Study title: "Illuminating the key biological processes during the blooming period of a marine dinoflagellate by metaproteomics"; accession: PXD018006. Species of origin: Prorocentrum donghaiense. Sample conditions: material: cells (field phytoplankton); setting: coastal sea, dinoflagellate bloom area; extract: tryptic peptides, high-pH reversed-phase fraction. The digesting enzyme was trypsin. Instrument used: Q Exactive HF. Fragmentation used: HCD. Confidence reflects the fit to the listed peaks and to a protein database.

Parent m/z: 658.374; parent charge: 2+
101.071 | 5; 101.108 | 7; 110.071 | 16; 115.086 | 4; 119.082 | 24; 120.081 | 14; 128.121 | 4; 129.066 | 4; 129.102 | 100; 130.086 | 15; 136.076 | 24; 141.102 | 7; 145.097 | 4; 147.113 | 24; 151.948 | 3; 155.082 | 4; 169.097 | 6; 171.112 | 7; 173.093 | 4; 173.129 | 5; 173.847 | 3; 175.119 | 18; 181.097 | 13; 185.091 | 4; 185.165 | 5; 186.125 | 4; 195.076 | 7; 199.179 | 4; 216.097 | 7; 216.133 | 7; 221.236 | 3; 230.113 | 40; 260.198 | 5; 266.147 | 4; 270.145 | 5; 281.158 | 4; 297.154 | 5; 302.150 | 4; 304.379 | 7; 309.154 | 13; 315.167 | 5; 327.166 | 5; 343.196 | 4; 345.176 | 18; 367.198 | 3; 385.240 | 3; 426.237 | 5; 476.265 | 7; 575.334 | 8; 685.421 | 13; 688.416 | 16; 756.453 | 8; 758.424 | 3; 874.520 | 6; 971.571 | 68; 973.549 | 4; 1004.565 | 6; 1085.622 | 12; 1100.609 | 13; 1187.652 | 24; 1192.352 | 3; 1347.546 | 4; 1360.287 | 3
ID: KSEPSVIVAMVR
Assignment confidence: 99%
Explained intensity: 29% | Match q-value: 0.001
Assignments: 175.119 [y1] | 476.265 [y4] | 575.334 [y5] | 688.416 [y6] | 874.520 [y8] | 971.571 [y9] | 1100.609 [y10] | 1187.652 [y11] | 216.133 [b2] | 345.176 [b3] | 327.166 [b3-H2O] | 101.108 [a1]